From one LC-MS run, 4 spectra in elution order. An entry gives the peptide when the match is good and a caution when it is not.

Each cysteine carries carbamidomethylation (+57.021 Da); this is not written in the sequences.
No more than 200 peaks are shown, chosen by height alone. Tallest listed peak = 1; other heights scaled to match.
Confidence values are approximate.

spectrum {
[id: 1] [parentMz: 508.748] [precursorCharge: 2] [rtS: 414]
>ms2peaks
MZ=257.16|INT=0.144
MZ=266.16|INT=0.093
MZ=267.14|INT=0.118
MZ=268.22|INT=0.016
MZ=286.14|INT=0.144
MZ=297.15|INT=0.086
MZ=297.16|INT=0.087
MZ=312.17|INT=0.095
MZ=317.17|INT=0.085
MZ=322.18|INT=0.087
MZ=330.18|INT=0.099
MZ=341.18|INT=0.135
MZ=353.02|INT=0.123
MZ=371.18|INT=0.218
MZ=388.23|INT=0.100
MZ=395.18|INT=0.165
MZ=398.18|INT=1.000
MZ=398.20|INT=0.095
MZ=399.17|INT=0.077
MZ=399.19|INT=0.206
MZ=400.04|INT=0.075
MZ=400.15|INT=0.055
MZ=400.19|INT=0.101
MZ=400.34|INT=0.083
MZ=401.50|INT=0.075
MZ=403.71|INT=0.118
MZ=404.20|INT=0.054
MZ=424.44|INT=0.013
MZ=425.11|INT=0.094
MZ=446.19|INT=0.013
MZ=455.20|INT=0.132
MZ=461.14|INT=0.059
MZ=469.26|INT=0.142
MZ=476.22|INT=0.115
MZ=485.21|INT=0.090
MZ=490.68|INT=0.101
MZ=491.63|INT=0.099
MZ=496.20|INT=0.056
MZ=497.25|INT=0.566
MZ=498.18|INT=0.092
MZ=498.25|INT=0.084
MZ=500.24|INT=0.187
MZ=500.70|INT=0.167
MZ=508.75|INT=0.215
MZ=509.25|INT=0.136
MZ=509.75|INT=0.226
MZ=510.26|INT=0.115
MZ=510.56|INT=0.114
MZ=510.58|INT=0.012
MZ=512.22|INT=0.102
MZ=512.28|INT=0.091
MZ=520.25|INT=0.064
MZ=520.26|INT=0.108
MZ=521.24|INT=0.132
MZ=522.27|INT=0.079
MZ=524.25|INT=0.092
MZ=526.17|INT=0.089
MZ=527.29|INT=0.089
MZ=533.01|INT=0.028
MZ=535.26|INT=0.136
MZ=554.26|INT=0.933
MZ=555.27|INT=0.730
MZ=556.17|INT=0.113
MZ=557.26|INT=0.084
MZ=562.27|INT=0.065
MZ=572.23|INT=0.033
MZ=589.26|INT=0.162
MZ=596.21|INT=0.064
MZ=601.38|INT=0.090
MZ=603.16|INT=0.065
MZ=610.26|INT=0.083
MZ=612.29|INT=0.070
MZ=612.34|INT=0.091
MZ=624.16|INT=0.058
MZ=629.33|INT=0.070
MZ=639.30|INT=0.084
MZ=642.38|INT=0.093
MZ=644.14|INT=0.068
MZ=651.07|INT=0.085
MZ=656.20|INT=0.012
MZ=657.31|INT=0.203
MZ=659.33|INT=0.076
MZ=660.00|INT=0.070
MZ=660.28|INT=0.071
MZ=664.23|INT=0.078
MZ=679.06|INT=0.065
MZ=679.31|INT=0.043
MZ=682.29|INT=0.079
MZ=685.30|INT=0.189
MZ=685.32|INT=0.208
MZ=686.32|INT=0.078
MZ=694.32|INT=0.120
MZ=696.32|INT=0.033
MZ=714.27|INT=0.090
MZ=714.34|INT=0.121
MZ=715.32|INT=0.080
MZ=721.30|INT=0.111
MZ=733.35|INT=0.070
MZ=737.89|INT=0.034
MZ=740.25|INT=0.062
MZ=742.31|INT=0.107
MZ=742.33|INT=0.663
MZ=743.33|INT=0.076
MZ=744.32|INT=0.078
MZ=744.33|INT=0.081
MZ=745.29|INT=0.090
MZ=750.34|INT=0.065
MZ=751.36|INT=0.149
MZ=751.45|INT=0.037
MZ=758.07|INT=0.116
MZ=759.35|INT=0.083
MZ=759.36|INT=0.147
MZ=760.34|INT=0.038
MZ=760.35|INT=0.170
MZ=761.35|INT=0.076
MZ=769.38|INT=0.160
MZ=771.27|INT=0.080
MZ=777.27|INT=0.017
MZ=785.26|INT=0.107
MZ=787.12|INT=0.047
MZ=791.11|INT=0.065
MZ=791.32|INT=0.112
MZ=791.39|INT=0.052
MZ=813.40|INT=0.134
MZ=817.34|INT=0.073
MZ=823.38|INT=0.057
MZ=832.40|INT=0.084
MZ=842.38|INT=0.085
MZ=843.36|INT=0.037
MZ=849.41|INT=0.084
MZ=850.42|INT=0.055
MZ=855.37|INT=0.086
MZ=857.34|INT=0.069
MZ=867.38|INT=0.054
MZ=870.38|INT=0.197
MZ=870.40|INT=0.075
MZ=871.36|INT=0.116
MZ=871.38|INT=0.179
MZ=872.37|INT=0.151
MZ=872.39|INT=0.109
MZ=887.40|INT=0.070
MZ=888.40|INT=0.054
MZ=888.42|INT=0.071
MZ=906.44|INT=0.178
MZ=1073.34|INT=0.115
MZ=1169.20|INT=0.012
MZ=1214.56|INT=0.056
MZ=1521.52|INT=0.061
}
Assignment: SPVGGDTAGQK 70%; other 30%
Measured neutral mass: 1015.481 Da
Identified fragments: y(8) (733.35), y(9) (832.40), b(4) (341.18), b(5) (398.20), b(8) (685.32), b(9) (742.33), b(10) (870.40), y(2)-H2O (257.16), y(8)-H2O (715.32), a(8) (657.31), a(9) (714.34), parent-NH3(2+) (500.24), parent(2+) (508.75), parent(2+) isotope (509.25), b(8) isotope (686.32), b(9) isotope (743.33)

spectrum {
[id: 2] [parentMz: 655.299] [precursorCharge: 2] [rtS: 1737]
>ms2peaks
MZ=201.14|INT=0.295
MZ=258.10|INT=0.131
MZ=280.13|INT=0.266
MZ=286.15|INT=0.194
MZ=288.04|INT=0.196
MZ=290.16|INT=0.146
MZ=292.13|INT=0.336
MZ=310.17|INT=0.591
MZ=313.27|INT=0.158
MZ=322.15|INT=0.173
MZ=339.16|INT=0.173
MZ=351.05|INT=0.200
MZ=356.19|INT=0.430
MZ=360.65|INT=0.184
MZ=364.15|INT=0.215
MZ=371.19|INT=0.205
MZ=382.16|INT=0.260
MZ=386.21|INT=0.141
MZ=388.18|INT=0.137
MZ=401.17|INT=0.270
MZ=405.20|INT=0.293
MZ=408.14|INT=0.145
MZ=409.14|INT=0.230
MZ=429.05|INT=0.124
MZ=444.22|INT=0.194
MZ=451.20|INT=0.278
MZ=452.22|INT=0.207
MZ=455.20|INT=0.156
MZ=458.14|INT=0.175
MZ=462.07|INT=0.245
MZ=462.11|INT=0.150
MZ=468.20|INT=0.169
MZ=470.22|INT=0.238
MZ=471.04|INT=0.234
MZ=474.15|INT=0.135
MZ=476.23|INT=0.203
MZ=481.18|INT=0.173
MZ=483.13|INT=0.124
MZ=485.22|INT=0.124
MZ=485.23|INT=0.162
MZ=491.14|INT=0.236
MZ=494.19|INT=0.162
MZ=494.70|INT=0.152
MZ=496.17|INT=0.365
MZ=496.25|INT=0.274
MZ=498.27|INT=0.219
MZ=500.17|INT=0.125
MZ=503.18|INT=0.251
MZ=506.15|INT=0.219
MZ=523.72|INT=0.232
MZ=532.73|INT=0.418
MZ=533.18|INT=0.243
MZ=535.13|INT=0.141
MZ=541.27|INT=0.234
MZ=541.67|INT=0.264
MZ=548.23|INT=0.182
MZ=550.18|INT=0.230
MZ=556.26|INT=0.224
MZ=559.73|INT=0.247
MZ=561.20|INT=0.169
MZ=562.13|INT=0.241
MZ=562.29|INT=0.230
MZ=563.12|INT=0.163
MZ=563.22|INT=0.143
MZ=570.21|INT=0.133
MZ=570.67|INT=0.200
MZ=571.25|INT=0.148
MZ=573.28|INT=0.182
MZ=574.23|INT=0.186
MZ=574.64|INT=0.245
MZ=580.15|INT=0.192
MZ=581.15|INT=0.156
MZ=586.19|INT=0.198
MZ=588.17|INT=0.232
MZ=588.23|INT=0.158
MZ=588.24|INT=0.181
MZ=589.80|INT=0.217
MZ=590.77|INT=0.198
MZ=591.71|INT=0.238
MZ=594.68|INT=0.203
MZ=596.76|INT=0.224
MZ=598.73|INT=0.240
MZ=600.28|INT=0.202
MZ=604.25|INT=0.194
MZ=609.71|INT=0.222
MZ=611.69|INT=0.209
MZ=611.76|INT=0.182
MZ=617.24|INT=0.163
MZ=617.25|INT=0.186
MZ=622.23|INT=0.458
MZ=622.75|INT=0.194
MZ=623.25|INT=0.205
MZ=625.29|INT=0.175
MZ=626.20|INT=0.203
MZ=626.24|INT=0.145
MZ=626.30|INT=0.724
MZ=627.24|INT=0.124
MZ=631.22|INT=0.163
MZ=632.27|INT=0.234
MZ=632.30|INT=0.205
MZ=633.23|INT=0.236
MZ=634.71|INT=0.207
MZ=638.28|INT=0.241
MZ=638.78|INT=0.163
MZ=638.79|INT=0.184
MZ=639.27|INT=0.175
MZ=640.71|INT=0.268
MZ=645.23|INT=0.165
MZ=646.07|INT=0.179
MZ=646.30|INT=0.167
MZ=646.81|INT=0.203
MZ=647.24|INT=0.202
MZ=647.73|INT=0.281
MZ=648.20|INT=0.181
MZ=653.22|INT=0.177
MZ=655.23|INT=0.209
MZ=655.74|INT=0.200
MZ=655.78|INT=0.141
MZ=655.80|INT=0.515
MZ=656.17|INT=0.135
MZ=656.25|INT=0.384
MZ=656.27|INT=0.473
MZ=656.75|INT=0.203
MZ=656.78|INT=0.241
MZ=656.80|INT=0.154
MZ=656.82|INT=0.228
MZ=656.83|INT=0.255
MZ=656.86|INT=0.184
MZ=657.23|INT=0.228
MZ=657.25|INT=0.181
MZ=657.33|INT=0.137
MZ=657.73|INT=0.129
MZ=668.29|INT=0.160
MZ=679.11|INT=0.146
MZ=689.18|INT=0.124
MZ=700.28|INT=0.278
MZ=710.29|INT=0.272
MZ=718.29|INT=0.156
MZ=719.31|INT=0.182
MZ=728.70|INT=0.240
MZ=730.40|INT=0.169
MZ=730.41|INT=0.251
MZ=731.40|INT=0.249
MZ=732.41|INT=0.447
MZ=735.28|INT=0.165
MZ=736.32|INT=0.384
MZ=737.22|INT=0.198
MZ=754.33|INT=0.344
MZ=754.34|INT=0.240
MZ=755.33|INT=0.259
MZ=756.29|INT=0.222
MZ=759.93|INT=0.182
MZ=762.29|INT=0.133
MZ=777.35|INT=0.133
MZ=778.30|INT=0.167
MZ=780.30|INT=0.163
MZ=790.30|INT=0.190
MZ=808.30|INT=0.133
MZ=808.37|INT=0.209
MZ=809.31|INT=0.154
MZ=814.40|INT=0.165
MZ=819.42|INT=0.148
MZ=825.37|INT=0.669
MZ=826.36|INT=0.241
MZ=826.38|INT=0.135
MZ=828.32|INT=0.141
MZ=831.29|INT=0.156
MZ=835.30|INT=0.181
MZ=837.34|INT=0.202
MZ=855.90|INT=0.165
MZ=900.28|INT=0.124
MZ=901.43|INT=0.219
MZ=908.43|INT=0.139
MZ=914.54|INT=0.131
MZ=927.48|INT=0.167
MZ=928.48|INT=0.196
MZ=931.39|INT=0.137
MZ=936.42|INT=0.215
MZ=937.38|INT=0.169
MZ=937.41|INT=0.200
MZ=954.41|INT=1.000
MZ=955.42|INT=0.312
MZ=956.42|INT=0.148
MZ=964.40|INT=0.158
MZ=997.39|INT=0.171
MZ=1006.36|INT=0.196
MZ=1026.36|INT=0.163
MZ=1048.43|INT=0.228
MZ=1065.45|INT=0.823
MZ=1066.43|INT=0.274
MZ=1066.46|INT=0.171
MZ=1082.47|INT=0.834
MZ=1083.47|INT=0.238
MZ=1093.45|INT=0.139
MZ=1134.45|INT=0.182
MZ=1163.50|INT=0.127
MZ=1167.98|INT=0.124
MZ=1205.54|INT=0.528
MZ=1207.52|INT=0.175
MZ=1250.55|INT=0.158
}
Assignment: NLQEAEEWYK 85%; other 15%
Explained intensity: 19% | Measured neutral mass: 1308.583 Da | Order not fixed by the main ion series: N1-L2
Identified fragments: y(2) (310.17), y(3) (496.25), y(4) (625.29), y(5) (754.34), y(6) (825.37), y(7) (954.41), y(8) (1082.47), b(3) (356.19), b(4) (485.23), b(5) (556.26), b(9) (1163.50), y(5)-H2O (736.32), y(7)-H2O (936.42), y(7)-NH3 (937.41), y(8)-NH3 (1065.45), y(8)-H2O(2+) (532.73), b(3)-NH3 (339.16), b(4)-NH3 (468.20), b(6)-NH3 (668.29), parent-H2O(2+) (646.30), internal LQE (371.19), y(6) isotope (826.38), y(7) isotope (955.42), y(7) 2nd isotope (956.42), y(8) isotope (1083.47)

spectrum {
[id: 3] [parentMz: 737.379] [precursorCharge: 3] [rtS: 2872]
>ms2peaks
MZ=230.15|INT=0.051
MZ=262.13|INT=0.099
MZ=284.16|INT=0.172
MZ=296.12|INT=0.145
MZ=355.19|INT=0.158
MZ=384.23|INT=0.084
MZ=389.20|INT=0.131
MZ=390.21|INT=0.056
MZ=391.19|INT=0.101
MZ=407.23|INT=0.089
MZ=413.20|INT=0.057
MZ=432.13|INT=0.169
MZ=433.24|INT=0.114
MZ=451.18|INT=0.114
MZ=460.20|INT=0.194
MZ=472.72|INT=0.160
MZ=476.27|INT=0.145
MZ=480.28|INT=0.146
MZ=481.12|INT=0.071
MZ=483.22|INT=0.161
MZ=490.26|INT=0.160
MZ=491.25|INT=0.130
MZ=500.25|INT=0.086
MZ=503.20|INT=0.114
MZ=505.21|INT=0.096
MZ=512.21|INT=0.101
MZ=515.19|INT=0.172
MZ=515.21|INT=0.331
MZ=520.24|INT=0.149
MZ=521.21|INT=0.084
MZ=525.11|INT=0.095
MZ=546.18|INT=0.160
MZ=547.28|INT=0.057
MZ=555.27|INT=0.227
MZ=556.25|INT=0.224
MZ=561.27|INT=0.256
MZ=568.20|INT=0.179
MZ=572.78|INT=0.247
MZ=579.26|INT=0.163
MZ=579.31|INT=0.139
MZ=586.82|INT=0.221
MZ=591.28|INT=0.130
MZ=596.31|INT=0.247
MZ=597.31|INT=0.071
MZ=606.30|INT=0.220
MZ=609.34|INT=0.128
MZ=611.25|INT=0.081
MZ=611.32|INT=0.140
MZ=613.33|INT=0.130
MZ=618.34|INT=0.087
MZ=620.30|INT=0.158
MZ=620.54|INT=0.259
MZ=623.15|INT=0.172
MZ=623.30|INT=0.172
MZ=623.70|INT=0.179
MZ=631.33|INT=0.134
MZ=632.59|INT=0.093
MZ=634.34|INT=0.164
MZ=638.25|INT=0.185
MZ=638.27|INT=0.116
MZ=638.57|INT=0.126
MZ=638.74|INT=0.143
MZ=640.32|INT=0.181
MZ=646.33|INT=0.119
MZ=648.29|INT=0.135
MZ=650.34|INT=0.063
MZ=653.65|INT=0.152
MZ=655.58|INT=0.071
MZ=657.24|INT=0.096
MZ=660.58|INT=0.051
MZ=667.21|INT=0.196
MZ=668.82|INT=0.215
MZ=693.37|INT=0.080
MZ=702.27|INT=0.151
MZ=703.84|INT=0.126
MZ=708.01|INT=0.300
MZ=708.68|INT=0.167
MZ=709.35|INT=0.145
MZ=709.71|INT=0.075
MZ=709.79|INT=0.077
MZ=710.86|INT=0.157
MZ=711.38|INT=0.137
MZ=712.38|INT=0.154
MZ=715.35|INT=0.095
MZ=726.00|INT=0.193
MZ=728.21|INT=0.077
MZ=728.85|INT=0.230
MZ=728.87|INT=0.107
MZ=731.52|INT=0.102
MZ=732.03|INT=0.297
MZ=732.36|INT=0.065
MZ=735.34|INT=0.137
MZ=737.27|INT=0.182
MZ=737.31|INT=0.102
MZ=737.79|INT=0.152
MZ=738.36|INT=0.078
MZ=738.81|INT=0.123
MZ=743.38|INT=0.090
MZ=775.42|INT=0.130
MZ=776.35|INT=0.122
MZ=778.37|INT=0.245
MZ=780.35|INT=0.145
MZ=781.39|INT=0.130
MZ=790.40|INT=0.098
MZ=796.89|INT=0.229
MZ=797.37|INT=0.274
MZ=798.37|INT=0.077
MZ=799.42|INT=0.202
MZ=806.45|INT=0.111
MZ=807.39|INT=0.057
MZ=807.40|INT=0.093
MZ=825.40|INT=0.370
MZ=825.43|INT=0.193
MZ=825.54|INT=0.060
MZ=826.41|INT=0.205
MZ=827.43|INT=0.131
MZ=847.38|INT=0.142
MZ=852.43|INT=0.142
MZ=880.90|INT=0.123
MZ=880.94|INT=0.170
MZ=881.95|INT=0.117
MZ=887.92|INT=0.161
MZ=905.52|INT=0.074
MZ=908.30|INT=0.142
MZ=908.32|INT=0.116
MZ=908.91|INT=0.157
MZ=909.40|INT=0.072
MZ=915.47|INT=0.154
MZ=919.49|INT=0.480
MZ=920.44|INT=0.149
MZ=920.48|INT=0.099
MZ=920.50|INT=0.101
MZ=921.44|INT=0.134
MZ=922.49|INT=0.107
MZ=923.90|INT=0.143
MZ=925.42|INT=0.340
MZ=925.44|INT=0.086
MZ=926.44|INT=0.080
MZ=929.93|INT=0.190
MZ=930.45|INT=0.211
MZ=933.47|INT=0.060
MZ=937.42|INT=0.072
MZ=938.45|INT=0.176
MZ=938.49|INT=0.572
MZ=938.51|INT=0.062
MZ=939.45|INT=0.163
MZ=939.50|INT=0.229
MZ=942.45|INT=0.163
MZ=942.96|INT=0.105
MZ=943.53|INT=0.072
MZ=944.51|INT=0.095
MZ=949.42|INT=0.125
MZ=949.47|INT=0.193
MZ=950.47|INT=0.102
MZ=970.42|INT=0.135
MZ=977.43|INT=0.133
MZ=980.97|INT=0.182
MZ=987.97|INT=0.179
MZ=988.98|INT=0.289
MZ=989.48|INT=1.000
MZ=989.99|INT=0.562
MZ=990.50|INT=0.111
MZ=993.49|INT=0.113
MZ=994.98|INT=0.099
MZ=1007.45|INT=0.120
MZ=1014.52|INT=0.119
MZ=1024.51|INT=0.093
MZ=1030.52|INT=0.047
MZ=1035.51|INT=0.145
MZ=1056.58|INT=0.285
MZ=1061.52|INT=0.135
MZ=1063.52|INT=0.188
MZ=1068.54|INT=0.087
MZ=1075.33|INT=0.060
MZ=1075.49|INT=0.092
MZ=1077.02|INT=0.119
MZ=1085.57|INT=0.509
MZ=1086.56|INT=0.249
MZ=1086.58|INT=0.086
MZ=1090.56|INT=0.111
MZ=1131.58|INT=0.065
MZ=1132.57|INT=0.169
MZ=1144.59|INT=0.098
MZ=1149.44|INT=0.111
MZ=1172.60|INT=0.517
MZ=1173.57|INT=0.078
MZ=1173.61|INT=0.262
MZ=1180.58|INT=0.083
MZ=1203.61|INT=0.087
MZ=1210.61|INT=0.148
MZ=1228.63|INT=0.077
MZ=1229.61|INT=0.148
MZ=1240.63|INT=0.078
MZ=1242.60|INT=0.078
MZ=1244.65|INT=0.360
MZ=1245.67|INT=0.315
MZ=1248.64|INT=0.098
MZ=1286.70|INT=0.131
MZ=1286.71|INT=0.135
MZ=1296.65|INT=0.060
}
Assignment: none found
Measured neutral mass: 2209.115 Da

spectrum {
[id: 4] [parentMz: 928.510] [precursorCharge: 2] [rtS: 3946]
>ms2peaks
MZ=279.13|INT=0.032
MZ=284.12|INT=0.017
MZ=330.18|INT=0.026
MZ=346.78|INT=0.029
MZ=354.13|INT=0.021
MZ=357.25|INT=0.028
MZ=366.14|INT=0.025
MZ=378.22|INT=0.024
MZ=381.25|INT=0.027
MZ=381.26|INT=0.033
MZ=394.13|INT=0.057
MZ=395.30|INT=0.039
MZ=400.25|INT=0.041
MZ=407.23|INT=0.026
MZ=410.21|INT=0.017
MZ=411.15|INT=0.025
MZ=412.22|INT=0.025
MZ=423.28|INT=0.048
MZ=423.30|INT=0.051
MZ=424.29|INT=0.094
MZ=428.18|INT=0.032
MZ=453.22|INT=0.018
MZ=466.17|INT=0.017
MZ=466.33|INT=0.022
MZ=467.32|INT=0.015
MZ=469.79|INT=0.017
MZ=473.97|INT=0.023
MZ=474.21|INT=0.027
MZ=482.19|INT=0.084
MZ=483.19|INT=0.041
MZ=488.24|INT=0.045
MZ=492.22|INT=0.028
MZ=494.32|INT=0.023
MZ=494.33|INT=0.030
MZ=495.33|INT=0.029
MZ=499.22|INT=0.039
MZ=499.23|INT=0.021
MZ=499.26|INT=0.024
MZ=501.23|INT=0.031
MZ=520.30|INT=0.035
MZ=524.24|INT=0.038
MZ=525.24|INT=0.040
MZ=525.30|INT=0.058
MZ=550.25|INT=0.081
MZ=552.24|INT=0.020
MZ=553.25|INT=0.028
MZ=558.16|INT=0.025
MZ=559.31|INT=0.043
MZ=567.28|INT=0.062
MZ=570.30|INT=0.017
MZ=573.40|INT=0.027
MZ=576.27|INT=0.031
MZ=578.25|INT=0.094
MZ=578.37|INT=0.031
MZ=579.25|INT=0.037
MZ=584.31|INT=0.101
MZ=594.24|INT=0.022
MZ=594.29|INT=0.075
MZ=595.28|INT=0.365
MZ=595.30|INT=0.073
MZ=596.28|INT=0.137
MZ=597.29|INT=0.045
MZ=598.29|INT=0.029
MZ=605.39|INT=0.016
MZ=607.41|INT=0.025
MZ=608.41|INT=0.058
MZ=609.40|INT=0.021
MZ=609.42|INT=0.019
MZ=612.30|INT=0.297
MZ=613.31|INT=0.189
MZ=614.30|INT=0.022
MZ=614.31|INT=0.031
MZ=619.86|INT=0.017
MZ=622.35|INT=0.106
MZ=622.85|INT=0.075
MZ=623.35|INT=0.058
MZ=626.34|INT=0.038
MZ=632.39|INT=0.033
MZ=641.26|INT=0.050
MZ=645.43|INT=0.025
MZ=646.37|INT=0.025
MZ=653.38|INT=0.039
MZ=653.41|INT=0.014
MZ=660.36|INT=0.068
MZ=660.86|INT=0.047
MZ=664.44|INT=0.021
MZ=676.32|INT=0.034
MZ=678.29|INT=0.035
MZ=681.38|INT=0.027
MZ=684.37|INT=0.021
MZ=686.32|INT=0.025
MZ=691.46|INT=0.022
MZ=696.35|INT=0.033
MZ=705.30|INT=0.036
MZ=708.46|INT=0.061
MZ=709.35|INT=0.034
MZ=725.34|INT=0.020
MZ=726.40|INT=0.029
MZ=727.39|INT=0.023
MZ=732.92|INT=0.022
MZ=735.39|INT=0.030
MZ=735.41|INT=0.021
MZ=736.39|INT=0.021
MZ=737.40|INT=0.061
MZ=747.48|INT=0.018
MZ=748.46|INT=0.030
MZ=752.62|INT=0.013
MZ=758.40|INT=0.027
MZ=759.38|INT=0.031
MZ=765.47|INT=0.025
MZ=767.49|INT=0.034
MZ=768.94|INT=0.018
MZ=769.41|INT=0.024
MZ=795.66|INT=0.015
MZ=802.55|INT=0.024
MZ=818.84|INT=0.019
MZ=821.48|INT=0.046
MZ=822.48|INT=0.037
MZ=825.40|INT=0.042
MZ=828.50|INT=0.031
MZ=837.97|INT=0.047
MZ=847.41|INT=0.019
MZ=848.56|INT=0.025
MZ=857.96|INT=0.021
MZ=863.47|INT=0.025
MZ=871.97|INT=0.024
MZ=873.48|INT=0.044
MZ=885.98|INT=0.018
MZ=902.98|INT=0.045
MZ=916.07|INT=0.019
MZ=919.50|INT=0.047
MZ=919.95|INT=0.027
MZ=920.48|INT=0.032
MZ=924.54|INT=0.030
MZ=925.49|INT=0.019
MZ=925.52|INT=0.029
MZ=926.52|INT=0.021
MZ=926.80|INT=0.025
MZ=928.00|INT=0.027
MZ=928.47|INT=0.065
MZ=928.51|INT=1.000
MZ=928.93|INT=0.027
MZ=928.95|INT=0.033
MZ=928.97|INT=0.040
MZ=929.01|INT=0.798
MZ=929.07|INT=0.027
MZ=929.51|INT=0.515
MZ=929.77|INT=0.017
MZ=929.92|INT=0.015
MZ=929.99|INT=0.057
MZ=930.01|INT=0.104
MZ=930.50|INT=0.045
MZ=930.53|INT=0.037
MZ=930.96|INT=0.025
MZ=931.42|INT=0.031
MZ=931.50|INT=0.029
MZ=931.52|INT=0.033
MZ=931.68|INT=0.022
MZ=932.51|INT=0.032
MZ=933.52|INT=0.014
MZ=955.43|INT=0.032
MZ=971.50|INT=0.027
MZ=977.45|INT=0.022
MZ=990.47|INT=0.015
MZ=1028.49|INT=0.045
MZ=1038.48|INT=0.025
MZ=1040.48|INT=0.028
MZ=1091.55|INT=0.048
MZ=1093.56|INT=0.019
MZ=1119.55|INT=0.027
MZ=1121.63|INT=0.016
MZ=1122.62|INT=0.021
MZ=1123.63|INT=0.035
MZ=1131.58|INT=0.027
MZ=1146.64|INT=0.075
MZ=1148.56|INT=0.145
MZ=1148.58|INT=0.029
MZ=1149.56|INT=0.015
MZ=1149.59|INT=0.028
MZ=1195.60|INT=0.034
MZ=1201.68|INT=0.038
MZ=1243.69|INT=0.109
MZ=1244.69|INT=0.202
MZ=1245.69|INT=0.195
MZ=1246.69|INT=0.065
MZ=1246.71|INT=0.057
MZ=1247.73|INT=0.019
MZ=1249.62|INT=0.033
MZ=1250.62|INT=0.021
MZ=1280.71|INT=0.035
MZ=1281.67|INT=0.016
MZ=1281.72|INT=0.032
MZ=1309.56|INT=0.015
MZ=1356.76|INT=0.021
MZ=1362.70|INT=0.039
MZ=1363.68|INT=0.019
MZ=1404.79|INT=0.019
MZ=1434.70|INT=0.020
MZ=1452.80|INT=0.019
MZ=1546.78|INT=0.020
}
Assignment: unidentified
Measured neutral mass: 1855.005 Da

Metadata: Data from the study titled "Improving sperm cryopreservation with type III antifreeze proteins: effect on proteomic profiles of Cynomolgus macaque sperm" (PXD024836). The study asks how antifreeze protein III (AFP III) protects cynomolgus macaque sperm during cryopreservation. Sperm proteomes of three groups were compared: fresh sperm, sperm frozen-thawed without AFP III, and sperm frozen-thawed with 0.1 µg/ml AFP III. Recorded for this sample: organism: Macaca fascicularis; material: sperm. Digested with trypsin. Acquisition was done on timsTOF Pro.